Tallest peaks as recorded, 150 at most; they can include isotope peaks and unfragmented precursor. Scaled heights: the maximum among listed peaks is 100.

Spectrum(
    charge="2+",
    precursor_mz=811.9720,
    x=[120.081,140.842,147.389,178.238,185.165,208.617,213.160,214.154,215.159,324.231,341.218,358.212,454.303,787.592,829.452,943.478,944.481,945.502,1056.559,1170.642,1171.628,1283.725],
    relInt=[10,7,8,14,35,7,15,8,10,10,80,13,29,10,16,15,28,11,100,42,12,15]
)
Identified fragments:
a2	185.165
b2	213.160
b3	341.218
y4	358.212
b4	454.303
y9	943.478
y10	1056.559
Best match: LVQLILDEIVEGGPK (confidence 90%)
Elemental formula: C74H127N17O23 | Error: +0.2 ppm | Explained intensity: 58% | Bond coverage: 6 of 14

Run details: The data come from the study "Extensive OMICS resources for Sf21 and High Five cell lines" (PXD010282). Organisms in this study: Spodoptera frugiperda and Trichoplusia ni. Sample details: strain: High Five; material: cells; extract: tryptic peptides, high pH reversed-phase prefractionated; method: MaxQuant Andromeda peak list, HCD FTMS. Protein cleavage by trypsin. Note that fragments of known charge are reported as if singly charged.